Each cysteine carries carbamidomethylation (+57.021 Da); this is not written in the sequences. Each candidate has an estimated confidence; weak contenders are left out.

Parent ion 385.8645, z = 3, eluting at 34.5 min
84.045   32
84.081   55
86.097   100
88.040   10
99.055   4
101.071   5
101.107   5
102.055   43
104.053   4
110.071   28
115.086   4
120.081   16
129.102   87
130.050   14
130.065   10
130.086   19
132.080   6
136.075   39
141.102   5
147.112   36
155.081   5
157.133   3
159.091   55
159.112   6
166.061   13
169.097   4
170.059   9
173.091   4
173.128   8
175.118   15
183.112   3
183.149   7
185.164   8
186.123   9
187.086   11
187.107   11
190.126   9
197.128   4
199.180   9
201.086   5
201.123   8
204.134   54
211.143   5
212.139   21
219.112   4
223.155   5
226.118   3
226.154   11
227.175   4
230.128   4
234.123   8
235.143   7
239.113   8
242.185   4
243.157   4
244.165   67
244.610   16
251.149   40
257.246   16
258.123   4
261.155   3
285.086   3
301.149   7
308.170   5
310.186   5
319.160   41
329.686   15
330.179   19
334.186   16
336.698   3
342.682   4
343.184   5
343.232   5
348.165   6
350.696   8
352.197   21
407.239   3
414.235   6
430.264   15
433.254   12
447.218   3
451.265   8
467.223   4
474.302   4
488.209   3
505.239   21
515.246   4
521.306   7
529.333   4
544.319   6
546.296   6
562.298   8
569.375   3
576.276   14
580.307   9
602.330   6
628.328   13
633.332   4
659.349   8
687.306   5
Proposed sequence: IHTVEAWDGK
Certainty: 0.99
Elemental formula: C52H78N14O16; Calculated monoisotopic mass: 1154.5720 Da; Intensity explained: 57%; Backbone bonds with an ion: 8 of 9; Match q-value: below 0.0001; Protein match: Protein disulfide-isomerase A6 (PDIA6, A0A671WDS1); Protein's organism: Sparus aurata; Order not fixed by the main ion series: I1-H2
Marked peaks: 86.097 imm L/I, 129.102 y1-18, 159.091 imm W, 84.081 imm K-17, 204.134 y2, 102.055 imm E, 319.160 y3, 251.149 b2, 147.112 y1, 84.045 imm E-18, 110.071 imm H, 505.239 y4, 352.197 b3, 130.086 y1-17, 244.610 y4-17^2, 334.186 b3-18, 576.276 y5, 433.254 b4-18, 187.107 y2-17, 88.040 imm D, 580.307 b5, 186.123 y2-18, 451.265 b4, 562.298 b5-18, 301.149 y3-18, 223.155 a2, 101.107 imm K, 687.306 y6-18, 467.223 internal HTVE, 633.332 b6-18, 488.209 y4-17
Looks chimeric with: LKGDVDVSVPK (3+), giving 242.185 b2, 244.165 y2, 343.232 y3, 414.235 b4, 430.264 y4, 529.333 y5, 628.328 b6

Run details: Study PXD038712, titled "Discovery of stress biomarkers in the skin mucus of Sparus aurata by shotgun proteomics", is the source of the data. Source organism: Sparus aurata. Sample conditions: material: skin mucus; treatment: hypoxia. Proteolysis: trypsin. Spectrometer: Q Exactive.